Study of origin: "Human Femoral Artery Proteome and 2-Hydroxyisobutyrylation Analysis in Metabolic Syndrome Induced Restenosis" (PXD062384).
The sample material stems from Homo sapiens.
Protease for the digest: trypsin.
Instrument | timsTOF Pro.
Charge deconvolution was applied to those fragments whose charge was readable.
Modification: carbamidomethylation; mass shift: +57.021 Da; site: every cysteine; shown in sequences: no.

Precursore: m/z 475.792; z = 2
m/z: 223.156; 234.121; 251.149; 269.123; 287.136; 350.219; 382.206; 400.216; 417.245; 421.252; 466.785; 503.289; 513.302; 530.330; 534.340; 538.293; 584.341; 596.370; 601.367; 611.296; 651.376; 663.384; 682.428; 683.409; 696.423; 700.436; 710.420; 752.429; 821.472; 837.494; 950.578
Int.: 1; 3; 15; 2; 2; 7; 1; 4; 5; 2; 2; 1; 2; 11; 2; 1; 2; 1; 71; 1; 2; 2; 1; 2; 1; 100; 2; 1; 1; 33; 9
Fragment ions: 417.245 (y3), 530.330 (y4), 601.367 (y5), 700.436 (y6), 837.494 (y7), 251.149 (b2), 350.219 (b3), 421.252 (b4), 534.340 (b5), 287.136 (y2-NH3), 400.216 (y3-NH3), 513.302 (y4-NH3), 584.341 (y5-NH3), 682.428 (y6-H2O), 683.409 (y6-NH3), 223.156 (a2), 466.785 (precursor-H2O++), 950.578 (precursor)
Candidates, best first:
* LHVAILER - 99%
Modified residues: none | Chemical formula: C43H75N13O11 | Bonds covered: 5 of 7 | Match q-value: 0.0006 | Protein match: Plectin (PLEC, Q15149) | Species: Homo sapiens | Precursor neutral mass: 949.569 Da | Order taken from the database: L6-R8